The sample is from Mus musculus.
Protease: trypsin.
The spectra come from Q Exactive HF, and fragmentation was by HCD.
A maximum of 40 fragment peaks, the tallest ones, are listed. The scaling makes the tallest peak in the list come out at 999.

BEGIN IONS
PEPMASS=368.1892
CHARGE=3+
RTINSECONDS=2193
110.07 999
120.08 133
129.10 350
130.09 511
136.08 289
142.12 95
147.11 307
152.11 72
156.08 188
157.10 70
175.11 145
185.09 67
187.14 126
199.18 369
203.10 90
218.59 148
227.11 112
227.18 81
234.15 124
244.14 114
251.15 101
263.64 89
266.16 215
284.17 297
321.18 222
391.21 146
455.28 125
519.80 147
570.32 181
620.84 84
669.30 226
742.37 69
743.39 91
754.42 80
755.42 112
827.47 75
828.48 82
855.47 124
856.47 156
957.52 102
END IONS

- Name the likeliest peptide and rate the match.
  SRFYDLSSK
Estimated confidence: 0.99
Next best: none in contention

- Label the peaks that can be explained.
  120.08 [Imm-F]; 129.10 [y1-H2O]; 130.09 [y1-NH3]; 136.08 [Imm-Y]; 147.11 [y1]; 227.11 [b2-NH3]; 234.15 [y2]; 244.14 [b2]; 321.18 [y3]; 391.21 [b3]; 669.30 [b5]

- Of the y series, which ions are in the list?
  y1, y2 and y3.